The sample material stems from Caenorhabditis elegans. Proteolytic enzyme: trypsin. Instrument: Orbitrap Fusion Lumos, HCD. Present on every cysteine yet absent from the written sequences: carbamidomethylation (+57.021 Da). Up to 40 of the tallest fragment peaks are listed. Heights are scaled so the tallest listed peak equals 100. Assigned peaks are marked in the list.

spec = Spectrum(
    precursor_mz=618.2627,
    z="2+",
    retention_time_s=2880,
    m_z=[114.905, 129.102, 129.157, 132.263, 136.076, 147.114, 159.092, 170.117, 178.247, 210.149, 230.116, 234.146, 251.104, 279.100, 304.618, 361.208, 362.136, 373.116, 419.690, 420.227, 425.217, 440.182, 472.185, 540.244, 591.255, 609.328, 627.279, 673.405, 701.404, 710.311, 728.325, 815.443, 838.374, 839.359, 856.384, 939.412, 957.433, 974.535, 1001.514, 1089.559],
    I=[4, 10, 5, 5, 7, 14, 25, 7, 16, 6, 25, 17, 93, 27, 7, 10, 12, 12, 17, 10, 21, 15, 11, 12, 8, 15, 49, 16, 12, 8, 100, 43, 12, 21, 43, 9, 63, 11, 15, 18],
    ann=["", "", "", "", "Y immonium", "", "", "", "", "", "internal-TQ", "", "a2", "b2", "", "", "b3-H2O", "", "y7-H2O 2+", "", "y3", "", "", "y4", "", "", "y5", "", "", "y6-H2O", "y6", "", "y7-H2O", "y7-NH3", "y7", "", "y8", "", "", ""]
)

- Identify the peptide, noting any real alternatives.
  DYTQTSDYSR (high)